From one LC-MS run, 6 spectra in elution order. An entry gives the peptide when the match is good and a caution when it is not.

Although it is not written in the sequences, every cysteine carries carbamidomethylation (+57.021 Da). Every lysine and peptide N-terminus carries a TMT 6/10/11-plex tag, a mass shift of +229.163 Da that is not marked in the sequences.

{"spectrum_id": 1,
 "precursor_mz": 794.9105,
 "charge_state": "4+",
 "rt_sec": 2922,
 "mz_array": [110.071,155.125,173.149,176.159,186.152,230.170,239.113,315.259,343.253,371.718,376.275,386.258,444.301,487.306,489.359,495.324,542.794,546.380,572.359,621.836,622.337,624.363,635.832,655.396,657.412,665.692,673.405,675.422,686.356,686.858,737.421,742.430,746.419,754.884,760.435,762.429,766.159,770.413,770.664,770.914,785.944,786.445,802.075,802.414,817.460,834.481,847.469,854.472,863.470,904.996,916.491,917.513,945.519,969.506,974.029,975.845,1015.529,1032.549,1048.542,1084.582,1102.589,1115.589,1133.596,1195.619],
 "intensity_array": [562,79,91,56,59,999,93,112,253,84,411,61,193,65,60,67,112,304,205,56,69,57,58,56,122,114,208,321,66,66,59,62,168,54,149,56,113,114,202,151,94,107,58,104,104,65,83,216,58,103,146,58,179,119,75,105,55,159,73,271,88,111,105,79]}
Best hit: LTQTSGQSTHTHKEPAS(ph)GDEGIK 99%
Precursor mass error: +0.3 ppm
Bonds covered: 18 of 22
From protein: Proliferation marker protein Ki-67 (MKI67, P46013)
Protein positions: 2622-2644
Order not shown by the fragments: K13-E14, P15-S17, G18-D19
Ion assignments:
376.28: y1
489.36: y2
546.38: y3
675.42: y4
847.47: y6
343.25: b1
444.30: b2
572.36: b3
673.41: b4
760.44: b5
817.46: b6
945.52: b7
1032.55: b8
1133.60: b9
635.83: b10^2+
686.36: b11^2+
754.88: b12^2+
665.69: b14^3+
657.41: y4-H2O
916.49: y7-H3PO4
1084.58: y9-H3PO4
542.79: y9-H3PO4^2+
785.94: y11-H3PO4^2+
854.47: y12-H3PO4^2+
905.00: y13-H3PO4^2+
655.40: b4-H2O
742.43: b5-H2O
1015.53: b8-NH3
1115.59: b9-H2O
315.26: a1
770.41: prec-H3PO4^4+
239.11: int(TH)
487.31: int(KE)
495.32: int(HK)
624.36: int(HKE)
110.07: immonium H
230.17: tag ion
686.86: b11^2+ isotope
770.66: prec-H3PO4^4+ isotope
770.91: prec-H3PO4^4+ 2nd isotope
786.45: y11-H3PO4^2+ isotope

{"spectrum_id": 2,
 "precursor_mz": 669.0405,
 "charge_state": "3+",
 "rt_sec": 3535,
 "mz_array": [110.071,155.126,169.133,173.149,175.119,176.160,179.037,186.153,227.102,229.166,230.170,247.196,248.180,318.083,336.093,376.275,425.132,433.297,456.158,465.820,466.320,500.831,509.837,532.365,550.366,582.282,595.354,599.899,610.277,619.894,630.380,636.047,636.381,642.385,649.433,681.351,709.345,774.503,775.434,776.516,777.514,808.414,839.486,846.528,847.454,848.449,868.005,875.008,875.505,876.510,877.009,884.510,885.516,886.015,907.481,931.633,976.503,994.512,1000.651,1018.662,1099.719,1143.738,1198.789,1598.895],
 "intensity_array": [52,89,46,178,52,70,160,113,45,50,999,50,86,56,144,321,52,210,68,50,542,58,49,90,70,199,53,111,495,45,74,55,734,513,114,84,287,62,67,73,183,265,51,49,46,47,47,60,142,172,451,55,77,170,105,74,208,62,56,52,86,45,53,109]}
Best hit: QSVVKVVS(ph)S(ph)PK 90%
Precursor mass error: -1.7 ppm
Bonds covered: 4 of 10
Order not shown by the fragments: Q1-K5, S8-P10
Ion assignments:
376.28: y1
1000.65: b5
500.83: b5^2+
1099.72: b6
550.37: b6^2+
1198.79: b7
599.90: b7^2+
709.35: y4-H3PO4
808.41: y5-H3PO4
907.48: y6-H3PO4
636.38: prec-H3PO4^3+
230.17: tag ion

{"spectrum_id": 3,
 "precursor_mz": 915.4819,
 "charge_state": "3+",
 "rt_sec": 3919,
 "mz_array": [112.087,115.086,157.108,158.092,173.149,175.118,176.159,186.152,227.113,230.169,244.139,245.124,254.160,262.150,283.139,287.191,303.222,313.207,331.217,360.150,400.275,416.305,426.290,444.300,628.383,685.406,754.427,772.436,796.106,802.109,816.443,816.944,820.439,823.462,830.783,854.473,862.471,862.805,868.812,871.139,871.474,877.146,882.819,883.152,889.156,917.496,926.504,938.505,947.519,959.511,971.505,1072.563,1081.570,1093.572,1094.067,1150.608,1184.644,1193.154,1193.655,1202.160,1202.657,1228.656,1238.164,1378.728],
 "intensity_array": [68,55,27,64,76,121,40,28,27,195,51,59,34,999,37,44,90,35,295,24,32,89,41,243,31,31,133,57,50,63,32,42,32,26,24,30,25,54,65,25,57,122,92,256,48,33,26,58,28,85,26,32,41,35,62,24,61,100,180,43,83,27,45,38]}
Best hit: TLPSGS(ph)PRPGQLERPTSLALDSR 98%
Precursor mass error: +0.6 ppm
Bonds covered: 8 of 22
From protein: Unconventional myosin-IXb (MYO9B, Q13459)
Protein positions: 1237-1259
Order not shown by the fragments: P3-S4, S6-R8, P9-R14, P15-D21
Ion assignments:
175.12: y1
262.15: y2
959.51: y9
820.44: y15^2+
331.22: b1
444.30: b2
628.38: b4
685.41: b5
157.11: y1-H2O
158.09: y1-NH3
244.14: y2-H2O
245.12: y2-NH3
360.15: y3-NH3
938.51: y17-NH3^2+
426.29: b2-H2O
754.43: b6-H3PO4
1193.15: b21-H3PO4^2+
303.22: a1
416.31: a2
882.82: prec-H3PO4^3+
254.16: int(PR)
283.14: int(PGQ)
112.09: immonium R-NH3
230.17: tag ion
883.15: prec-H3PO4^3+ isotope
1193.66: b21-H3PO4^2+ isotope

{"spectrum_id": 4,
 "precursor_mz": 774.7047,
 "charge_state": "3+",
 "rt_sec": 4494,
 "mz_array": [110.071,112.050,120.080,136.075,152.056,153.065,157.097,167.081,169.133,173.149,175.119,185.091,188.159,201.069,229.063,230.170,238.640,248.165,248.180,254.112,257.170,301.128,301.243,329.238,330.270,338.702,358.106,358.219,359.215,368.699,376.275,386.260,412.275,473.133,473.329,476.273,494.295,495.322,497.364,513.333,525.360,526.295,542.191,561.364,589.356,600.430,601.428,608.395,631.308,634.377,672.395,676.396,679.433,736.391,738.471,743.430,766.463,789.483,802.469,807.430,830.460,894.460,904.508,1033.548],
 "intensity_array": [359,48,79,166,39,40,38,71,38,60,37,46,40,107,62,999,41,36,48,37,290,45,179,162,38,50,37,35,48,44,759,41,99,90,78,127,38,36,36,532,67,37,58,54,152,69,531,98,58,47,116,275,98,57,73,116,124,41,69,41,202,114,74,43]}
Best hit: VM(ox)LM(ox)ASPS(ph)MEDLYHK 85% or VM(ox)LM(ox)AS(ph)PSMEDLYHK 15%
Precursor mass error: +0.4 ppm
Bonds covered: 12 of 14
From protein: Cell division cycle and apoptosis regulator protein 1 (CCAR1, Q8IX12)
Protein positions: 449-463
Order not shown by the fragments: P7-M9
Ion assignments for the leading candidate:
376.28: y1
513.33: y2
257.17: y2^2+
676.40: y3
338.70: y3^2+
789.48: y4
904.51: y5
1033.55: y6
329.24: b1
476.27: b2
589.36: b3
736.39: b4
807.43: b5
894.46: b6
495.32: y2-H2O
412.28: b2-CH4SO
525.36: b3-CH4SO
672.40: b4-CH4SO
743.43: b5-CH4SO
830.46: b6-CH4SO
301.24: a1
561.36: a3
157.10: int(SP-CO)
167.08: int(SP-H2O)
185.09: int(SP)
301.13: int(YH)
110.07: immonium H
136.08: immonium Y
230.17: tag ion

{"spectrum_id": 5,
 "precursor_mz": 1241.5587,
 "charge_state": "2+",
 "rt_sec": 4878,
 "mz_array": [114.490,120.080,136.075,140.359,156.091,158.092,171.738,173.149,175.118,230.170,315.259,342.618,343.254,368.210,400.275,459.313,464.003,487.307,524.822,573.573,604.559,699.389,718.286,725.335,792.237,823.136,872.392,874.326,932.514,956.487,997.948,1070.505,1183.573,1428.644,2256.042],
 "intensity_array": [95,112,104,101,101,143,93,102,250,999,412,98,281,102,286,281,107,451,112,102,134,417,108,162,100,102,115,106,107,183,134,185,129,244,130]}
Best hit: LGSPDSTS(ph)PSSSPTFWNYSR 60% or LGSPDS(ph)TSPSSSPTFWNYSR 10% or LGSPDST(ph)SPSSSPTFWNYSR 10% or other 20%
From protein: Transmembrane protein 209 (TMEM209, Q96SK2)
Protein positions: 258-277
Ion assignments for the leading candidate:
175.12: y1
725.34: y5
1070.51: y8
1428.64: y12
343.25: b1
400.28: b2
487.31: b3
699.39: b5
158.09: y1-NH3
956.49: b8-H3PO4
315.26: a1
459.31: a3
120.08: immonium F
136.08: immonium Y
230.17: tag ion

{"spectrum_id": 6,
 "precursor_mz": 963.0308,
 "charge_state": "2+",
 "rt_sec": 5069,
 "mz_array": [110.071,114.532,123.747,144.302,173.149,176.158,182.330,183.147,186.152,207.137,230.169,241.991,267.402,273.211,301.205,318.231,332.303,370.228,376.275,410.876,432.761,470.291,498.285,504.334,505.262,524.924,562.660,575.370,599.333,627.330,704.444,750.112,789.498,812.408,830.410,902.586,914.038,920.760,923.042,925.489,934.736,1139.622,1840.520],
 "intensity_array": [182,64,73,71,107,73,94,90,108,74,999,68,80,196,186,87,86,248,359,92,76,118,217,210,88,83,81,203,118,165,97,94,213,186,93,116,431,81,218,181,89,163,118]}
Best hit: AS(ph)QEANLLTLAQK 99%
Precursor mass error: +1.8 ppm
Bonds covered: 6 of 12
From protein: Mitotic deacetylase-associated SANT domain protein (MIDEAS, Q6PJG2)
Protein positions: 460-472
Order not shown by the fragments: S2-L7, T9-L10
Ion assignments:
376.28: y1
504.33: y2
575.37: y3
789.50: y5
902.59: y6
301.21: b1
370.23: b2-H3PO4
498.29: b3-H3PO4
627.33: b4-H3PO4
812.41: b6-H3PO4
925.49: b7-H3PO4
1139.62: b9-H3PO4
273.21: a1
914.04: prec-H3PO4^2+
230.17: tag ion

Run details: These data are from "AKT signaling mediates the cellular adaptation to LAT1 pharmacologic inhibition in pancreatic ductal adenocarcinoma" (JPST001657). Material from Homo sapiens was analysed. The study asks how pancreatic cancer cells adapt to pharmacologic inhibition of the amino acid transporter LAT1. MIA PaCa-2 cells were treated with the LAT1 inhibitor JPH203, and a second experiment combined it with the AKT inhibitor MK-2206. Each experiment is one TMT-multiplexed set: the phosphoproteomics set was enriched by IMAC and run as several fractions, and the combination set was run as two runs. Digested with trypsin. Instrument = Q Exactive.